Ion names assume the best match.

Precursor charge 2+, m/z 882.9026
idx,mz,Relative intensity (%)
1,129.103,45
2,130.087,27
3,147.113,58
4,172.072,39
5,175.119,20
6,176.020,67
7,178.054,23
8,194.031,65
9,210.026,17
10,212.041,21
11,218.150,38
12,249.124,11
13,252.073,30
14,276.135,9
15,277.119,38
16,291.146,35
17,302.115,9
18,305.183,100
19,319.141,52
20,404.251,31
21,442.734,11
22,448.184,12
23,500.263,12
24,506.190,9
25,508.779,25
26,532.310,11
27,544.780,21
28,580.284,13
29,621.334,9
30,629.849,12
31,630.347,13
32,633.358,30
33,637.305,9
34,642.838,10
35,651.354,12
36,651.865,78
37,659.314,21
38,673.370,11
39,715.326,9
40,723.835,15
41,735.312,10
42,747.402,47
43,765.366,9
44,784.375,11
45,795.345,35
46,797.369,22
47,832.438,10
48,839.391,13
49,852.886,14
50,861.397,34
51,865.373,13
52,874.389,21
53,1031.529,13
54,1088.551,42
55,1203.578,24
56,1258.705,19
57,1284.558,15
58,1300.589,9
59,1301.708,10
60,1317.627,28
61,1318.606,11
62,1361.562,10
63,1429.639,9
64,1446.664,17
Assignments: 305.183 is y3, 147.113 is y1, 319.141 is b3, 747.402 is y7, 129.103 is y1-18, 1088.551 is y10, 172.072 is b2, 218.150 is y2, 277.119 is int FE, 291.146 is a3, 404.251 is y4, 633.358 is y6, 1317.627 is y12, 130.087 is y1-17, 1203.578 is y11, 797.369 is y14^2, 874.389 is precursor-17^2, 659.314 is y12^2, 544.780 is y10^2, 1446.664 is y13, 723.835 is y13^2, 1031.529 is y9, 448.184 is b4, 249.124 is int FE-28, 442.734 is y8^2, 532.310 is y5, 1361.562 is b12, 715.326 is y13-17^2, 1300.589 is y12-17, 1429.639 is y13-17, 506.190 is int FEND
Candidate sequences:
  (carb)-GAFENDGFHNTQVSAK, fairly confident, 90%
Modifications: carbamylation on the N-terminus; Monoisotopic mass: 1763.7863 Da; Mass error: +2.4 ppm; Bonds covered: 14 of 15; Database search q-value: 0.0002; Protein's organism: Candidatus Nitrospira; Neutral mass: 1763.791 Da; Order not shown by the fragments: G1-A2

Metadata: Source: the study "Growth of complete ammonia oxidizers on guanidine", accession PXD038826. The sample derives from Candidatus Nitrospira inopinata. Proteins were cut into peptides with trypsin. Spectra were recorded on Q Exactive HF using HCD fragmentation.